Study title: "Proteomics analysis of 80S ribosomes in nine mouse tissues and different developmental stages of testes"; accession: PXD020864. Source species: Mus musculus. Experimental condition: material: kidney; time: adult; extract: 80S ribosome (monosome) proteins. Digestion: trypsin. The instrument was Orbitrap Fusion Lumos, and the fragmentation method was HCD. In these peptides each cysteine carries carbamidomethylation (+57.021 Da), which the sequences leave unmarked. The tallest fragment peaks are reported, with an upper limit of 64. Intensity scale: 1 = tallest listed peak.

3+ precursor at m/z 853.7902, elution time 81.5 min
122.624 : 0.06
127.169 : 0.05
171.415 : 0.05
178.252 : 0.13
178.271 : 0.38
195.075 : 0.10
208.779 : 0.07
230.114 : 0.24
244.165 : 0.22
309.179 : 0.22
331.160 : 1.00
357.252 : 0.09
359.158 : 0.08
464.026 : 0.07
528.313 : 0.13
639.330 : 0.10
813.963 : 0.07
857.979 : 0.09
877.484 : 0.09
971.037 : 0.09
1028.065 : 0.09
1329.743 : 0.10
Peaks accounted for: 528.313: y6 | 1329.743: y12 | 813.963: y15 2+ +PTV | 971.037: y18 2+ +LNS | 230.114: b2 +TQ | 359.158: b3 +E | 331.160: a3
Sequence: TQEFILNSPTVTSIKWWPGGLGK, 0.90
Mods: none
Calculated mass: 2558.3533 Da
Explained intensity: 49%
Bond coverage: 6 of 22
Precursor neutral mass: 2558.349 Da